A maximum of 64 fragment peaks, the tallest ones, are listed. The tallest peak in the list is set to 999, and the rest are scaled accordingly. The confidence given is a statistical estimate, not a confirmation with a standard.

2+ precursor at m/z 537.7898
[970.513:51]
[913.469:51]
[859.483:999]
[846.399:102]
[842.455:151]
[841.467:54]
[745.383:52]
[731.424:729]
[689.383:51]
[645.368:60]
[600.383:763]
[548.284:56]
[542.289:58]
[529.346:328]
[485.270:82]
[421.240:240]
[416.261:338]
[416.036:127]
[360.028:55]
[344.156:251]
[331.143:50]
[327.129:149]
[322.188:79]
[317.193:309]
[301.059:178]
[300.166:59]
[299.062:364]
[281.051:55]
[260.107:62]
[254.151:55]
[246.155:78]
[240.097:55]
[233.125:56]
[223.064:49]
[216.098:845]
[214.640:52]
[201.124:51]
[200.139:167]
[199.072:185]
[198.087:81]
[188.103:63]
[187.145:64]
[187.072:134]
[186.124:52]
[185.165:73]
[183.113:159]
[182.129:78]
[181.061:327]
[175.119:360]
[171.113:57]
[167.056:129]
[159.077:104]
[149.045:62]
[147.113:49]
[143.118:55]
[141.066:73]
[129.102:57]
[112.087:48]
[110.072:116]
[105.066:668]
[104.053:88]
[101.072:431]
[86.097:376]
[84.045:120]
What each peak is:
y1	175.12
y2	246.16
y3	317.19
y4	416.26
y5	529.35
y6	600.38
y7	731.42
y8	859.48
b2	216.10
b3	344.16
y3-NH3	300.17
y8-NH3	842.46
y9-NH3	970.51
b2-H2O	198.09
b2-NH3	199.07
b3-NH3	327.13
a2	188.10
internal VA-CO	143.12
internal VA	171.11
internal QM	260.11
internal QMA	331.14
imm Q-NH3	84.05
imm L/I	86.10
imm Q	101.07
imm M	104.05
imm R-NH3	112.09
Top candidate: SQQMALVAAR (0.99)
Modifications: none
Bond coverage: 8 of 9
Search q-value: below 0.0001
From protein: Beta-ketoacyl-ACP synthase II (fab, Q0RE11)
Position in protein: 73-82
Species: Frankia alni
Neutral mass: 1073.565 Da

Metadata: The sample was taken from Frankia alni ACN14a. Sample details: strain: ACN14a. Enzyme: trypsin. Acquisition instrument: Q Exactive.